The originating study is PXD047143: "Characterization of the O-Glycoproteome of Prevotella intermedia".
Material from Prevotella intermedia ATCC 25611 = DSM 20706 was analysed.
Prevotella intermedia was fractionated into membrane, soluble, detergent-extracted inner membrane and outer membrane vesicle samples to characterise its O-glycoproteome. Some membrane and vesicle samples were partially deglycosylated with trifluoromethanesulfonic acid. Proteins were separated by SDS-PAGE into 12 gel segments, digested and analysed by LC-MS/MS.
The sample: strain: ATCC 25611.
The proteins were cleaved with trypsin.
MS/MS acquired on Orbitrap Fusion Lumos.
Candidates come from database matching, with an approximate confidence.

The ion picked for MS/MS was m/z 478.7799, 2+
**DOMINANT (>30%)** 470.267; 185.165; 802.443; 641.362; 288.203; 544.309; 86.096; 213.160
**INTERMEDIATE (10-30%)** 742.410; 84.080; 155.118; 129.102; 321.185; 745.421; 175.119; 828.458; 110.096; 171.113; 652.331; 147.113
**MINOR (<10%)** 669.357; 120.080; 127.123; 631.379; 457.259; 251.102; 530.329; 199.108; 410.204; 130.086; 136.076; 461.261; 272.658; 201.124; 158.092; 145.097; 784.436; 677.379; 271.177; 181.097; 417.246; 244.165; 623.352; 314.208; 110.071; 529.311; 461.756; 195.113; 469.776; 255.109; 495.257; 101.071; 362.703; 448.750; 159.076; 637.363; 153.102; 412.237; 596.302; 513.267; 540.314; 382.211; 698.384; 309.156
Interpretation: [Delta:H(2)C(2)]-KGNTLELR, probability 90%
Modifications: an acetaldehyde adduct on the N-terminus | Explained intensity: 52% | Cleavages seen: 7 of 7 | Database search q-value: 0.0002 | Measured neutral mass: 955.545 Da | Stretches of unproven order: none
What each peak is: y1 = 175.119, y2 = 288.203, y3 = 417.246, y4 = 530.329, y5 = 631.379, y6 = 745.421, y7 = 802.443, b1 = 155.118, b5 = 540.314, b6 = 669.357, y1-17 = 158.092, y2-17 = 271.177, y7-18 = 784.436, b2-17 = 195.113, b3-17 = 309.156, b4-17 = 410.204, b6-17 = 652.331, a1 = 127.123, a6 = 641.362, p-18^2 = 469.776, p-17^2 = 470.267, immonium K-17 = 84.080, immonium L/I = 86.096